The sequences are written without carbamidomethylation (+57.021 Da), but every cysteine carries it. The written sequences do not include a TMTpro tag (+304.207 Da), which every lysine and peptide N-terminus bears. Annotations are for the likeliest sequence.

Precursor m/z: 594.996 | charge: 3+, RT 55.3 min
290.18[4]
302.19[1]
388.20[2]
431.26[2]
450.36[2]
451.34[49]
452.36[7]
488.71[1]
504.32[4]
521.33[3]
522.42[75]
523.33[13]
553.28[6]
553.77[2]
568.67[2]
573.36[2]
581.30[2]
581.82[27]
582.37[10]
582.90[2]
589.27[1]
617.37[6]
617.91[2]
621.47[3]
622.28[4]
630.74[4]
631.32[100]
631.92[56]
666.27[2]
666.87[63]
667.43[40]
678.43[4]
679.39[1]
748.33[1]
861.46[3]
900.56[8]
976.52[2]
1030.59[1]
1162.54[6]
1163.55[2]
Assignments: 451.34 = y1 +K | 522.42 = y2 +A | 621.47 = y3 +V | 678.43 = y4 +G | 861.46 = b6 | 976.52 = b7 +D | 553.28 = b8(2+) +E | 1162.54 = b9 +G | 581.82 = b9(2+) | 631.32 = b10(2+) +V | 666.87 = b11(2+) +A | 504.32 = y2-H2O | 622.28 = b10-H2O(2+) | 452.36 = y1+i | 523.33 = y2+i | 679.39 = y4+i | 1163.55 = b9+i
Suggested sequence: AGGEELDEGVAK (confident)
Elemental formula: C64[13C]14H129N15[15N]4O27; Monoisotopic mass: 1781.9656 Da; Explained intensity: 70%; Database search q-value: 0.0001; Order not shown by the fragments: A1-L6

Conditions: Sample species: Homo sapiens. Digestion was done with trypsin. The instrument in this experiment was Orbitrap Fusion Lumos; ions were fragmented by CID. Fragment tolerance: 0.5 m/z.